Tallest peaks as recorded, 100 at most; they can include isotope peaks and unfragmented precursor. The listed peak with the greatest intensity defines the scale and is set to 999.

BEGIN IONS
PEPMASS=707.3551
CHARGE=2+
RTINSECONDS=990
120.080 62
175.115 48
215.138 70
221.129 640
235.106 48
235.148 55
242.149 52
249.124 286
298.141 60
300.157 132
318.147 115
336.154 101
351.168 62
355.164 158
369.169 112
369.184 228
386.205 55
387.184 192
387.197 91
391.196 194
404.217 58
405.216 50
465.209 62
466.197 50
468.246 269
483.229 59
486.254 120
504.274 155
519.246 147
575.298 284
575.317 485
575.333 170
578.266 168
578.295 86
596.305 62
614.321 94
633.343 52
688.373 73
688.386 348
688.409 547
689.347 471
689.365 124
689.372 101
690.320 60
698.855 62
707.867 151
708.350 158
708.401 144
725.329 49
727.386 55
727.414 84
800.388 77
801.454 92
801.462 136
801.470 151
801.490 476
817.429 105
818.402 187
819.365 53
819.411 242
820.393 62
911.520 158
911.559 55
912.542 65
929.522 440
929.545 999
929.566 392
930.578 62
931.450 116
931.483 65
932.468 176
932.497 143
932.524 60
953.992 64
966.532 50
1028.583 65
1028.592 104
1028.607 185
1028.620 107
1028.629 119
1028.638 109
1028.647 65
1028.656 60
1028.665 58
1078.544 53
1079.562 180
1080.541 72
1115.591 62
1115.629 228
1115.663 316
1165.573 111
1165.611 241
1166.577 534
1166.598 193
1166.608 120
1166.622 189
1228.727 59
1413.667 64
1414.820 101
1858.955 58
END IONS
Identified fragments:
  120.080 imm(F)
  221.129 a2
  249.124 b2
  300.157 int(LEG)
  318.147 b3-H2O
  336.154 b3
  386.205 y3-H2O
  387.184 y3-NH3
  404.217 y3
  465.209 b4-H2O
  483.229 b4
  519.246 y4
  578.295 b5-H2O
  596.305 b5
  614.321 y5-H2O
  689.347 y6
  800.388 y7-H2O
  818.402 y7
  931.483 y8
  1078.544 y9
  1165.573 y10
Sequence: TFSFLEGLDQEK
Match confidence: confident
Alternatives: none
Elemental formula: C64H96N14O22; Mass error: +9.4 ppm; Share of listed intensity explained: 20%; Backbone bonds with an ion: 7 of 11; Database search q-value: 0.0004; Precursor neutral mass: 1412.696 Da; Residues the ladder does not order: T1-F2, G7-L8, Q10-K12

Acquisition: Species: Strongyloides stercoralis. The study characterises the proteome of Strongyloides stercoralis infective third-stage larvae (iL3) cultured from the stool of an infected person. Identified proteins were annotated by GO and InterPro terms and screened for low homology and predicted B-cell epitopes to propose serodiagnostic candidates. There is no comparison between conditions. Sample details: material: infective third-stage larvae (iL3); time: 3 days agar plate culture; extract: RapiGest SF in TEAB lysate, tryptic digest. For digestion, trypsin was used. Analysis was carried out on TripleTOF 5600.